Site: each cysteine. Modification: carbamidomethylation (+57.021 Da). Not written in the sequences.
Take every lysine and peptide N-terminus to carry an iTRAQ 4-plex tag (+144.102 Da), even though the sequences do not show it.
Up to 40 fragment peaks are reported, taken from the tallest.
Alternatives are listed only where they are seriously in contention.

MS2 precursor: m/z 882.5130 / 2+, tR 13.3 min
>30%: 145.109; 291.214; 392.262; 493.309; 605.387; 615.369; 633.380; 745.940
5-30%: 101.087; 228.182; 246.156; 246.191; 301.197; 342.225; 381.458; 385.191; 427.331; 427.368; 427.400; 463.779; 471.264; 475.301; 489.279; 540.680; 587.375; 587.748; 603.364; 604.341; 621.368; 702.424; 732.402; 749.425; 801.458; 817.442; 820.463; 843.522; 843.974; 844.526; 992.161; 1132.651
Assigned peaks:
291.214	y1
392.262	y2
493.309	y3
621.368	y4
749.425	y5
820.463	y6
702.424	y10++
745.940	y11++
633.380	b3
843.522	b5
475.301	y3-H2O
604.341	y4-NH3
732.402	y5-NH3
615.369	b3-H2O
463.779	b6-H2O++
246.156	a1
605.387	a3
145.109	tag ion
844.526	b5 isotope
Shortlist:
  ESKPLTAQQTTK, 0.99
PTMs: only the fixed ones; Monoisotopic mass: 1763.0154 Da; Share of listed intensity explained: 78%; Bonds covered: 10 of 11; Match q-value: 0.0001; Observed mass: 1763.011 Da; Order taken from the database: P4-L5

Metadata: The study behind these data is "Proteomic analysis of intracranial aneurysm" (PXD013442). The sample material stems from Homo sapiens. Sample conditions: material: brain vessel tissue; groups in itraq mix: control and three intracranial aneurysm subgroups (pooled). The peptides come from proteins digested with trypsin. Fragmentation was carried out by HCD, with LTQ Orbitrap as the instrument.